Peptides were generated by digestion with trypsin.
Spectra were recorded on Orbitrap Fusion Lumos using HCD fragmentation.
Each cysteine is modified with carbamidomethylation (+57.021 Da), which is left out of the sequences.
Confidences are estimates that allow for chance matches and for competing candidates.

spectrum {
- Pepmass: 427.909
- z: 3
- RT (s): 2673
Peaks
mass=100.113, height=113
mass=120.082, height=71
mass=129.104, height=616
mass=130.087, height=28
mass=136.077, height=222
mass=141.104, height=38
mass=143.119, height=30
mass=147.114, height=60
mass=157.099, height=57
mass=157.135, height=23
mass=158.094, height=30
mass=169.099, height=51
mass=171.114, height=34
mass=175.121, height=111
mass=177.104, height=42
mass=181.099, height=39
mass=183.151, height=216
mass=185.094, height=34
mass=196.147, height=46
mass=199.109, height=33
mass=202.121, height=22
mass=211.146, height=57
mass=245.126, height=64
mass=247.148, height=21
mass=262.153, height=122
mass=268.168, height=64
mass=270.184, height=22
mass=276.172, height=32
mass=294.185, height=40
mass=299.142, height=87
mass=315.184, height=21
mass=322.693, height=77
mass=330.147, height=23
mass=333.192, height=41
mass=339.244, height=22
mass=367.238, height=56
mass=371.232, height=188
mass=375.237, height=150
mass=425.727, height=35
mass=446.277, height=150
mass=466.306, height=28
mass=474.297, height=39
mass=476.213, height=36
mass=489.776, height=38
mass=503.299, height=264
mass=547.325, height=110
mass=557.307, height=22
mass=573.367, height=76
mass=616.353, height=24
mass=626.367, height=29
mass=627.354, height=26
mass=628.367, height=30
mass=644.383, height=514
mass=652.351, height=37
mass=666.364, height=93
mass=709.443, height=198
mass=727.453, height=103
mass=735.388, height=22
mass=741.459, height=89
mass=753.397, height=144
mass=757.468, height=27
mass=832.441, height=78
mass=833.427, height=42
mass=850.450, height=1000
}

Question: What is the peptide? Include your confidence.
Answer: VGFKPSYGAISR
Confidence in the match: 0.99

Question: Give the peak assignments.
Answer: Imm-F at 120.082; a2 at 129.104; Imm-Y at 136.077; b2 at 157.099; y1-NH3 at 158.094; y1 at 175.121; PS internal at 185.094; y2-NH3 at 245.126; y2 at 262.153; a3 at 276.172; y3 at 375.237; y8²⁺ at 425.727; y4 at 446.277; y9²⁺ at 489.776; y5 at 503.299; b6 at 616.353; y6 at 666.364; y7-H2O at 735.388; y7 at 753.397; y8-H2O at 832.441; y8-NH3 at 833.427; y8 at 850.450

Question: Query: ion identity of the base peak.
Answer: m/z 850.450 is due to y8, that is, the last 8 residues (PSYGAISR), charge 1+.

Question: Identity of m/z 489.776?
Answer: mz=489.776; ion=y9²⁺; description=the last 9 residues (KPSYGAISR), charge 2+

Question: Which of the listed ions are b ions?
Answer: b2 and b6.